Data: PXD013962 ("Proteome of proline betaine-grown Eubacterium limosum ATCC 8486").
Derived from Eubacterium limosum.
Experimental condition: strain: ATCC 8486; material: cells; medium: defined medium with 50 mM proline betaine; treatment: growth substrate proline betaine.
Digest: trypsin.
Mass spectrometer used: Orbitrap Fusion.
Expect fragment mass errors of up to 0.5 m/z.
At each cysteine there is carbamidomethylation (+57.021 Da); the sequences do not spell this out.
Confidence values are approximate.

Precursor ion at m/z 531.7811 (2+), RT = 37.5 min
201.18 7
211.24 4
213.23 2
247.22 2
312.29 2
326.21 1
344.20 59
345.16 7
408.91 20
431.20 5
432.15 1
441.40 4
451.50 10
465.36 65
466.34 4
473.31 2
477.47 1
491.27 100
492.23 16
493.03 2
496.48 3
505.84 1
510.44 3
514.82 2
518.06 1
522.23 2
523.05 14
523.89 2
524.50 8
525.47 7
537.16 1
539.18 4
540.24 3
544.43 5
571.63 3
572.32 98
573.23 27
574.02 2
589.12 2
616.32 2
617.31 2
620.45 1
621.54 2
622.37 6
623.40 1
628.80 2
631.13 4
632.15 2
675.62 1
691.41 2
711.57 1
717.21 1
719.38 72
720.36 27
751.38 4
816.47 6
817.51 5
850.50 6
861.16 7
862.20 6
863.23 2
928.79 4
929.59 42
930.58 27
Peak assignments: 213.23 = b(2), 344.20 = y(3), 441.40 = b(4), 491.27 = y(4), 492.23 = y(4) isotope, 523.05 = precursor-H2O++, 544.43 = a(5), 572.32 = b(5), 573.23 = b(5) isotope, 622.37 = y(5), 623.40 = y(5) isotope, 719.38 = b(6), 720.36 = b(6) isotope, 751.38 = y(6), 816.47 = b(7), 850.50 = y(7), 929.59 = b(8), 930.58 = b(8) isotope
Candidate sequences:
* VIVEMFPID - 0.99
PTMs: none; Theoretical neutral mass: 1061.5467 Da; Share of listed intensity explained: 70%; Cleavages seen: 7 of 8; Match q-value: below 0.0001